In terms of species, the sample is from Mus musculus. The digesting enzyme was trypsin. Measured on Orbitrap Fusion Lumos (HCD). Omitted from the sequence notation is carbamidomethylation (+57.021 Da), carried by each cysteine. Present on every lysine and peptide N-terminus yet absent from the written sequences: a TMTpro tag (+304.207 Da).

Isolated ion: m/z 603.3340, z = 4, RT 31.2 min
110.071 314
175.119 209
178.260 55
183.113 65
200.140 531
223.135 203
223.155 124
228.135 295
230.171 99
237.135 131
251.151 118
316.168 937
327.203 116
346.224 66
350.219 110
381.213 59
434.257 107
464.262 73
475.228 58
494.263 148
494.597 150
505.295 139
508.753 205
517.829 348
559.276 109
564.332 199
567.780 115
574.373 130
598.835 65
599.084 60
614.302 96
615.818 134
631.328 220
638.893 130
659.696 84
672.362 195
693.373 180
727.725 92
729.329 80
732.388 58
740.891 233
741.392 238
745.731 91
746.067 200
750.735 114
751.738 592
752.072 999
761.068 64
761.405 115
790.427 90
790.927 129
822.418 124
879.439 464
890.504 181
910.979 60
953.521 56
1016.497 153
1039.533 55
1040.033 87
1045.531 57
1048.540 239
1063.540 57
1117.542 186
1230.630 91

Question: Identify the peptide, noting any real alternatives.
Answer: EAPKIETSSLDGENRR - 99%

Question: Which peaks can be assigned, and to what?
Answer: 175.119 y1; 223.135 y3^2; 631.328 y5; 316.168 y5^2; 567.780 y10^2; 953.521 y14^2; 659.696 y15^3; 434.257 b1; 505.295 b2; 517.829 b4^2; 574.373 b5^2; 638.893 b6^2; 890.504 b11^2; 614.302 y5-17; 729.329 y6-17; 598.835 prec-18^4; 599.084 prec-17^4

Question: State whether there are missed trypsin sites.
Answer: Number missed: 2, directly after K4 and R15.

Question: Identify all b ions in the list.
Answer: b1, b2, b4, b5, b6 and b11.

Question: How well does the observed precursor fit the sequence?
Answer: Error -1.7 ppm vs. calculated m/z 603.3350.